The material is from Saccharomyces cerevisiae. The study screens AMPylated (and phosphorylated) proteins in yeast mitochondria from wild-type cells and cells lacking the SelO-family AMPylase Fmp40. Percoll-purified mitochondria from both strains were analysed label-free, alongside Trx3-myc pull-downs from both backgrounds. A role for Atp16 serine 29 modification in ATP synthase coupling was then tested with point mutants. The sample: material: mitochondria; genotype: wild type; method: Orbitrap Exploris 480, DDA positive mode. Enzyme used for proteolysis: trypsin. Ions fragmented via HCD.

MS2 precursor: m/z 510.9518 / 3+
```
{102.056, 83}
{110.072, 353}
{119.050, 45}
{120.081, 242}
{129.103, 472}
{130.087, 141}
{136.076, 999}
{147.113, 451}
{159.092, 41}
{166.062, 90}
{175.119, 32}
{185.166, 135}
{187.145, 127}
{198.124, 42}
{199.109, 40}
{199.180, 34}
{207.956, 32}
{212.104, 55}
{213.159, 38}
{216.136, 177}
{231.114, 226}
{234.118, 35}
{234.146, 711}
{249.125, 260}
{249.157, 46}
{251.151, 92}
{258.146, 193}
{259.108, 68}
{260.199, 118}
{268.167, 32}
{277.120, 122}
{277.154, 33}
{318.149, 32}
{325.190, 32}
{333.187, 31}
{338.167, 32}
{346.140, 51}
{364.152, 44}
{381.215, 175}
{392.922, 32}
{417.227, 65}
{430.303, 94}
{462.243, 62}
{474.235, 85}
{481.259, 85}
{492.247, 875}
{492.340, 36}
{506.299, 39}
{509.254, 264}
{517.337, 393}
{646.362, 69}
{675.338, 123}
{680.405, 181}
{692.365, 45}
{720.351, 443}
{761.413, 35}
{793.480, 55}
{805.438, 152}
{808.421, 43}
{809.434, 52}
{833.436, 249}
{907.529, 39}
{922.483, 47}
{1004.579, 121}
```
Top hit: EFIHPNLYSGLIK
Probability: 99%
PTMs: none
Molecular formula: C73H111N17O19
Theoretical neutral mass: 1529.8242 Da
Mass error: +6.1 ppm
Bond coverage: 10 of 12
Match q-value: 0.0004
Organism: Saccharomyces cerevisiae
Precursor neutral mass: 1529.834 Da
Stretches of unproven order: E1-F2, I3-H4
Peak identities: a1 102.056 | Imm-H 110.072 | Imm-F 120.081 | y1-H2O 129.103 | y1-NH3 130.087 | Imm-Y 136.076 | y1 147.113 | y3++ 187.145 | PN internal 212.104 | a2 249.125 | IH internal 251.151 | SGL internal 258.146 | b2-H2O 259.108 | y2 260.199 | b2 277.120 | LY internal 277.154 | PNL internal 325.190 | y4 430.303 | b4-H2O 509.254 | y5 517.337 | y6 680.405 | b6-H2O 720.351 | y7 793.480 | b7-H2O 833.436 | y8 907.529 | y9 1004.579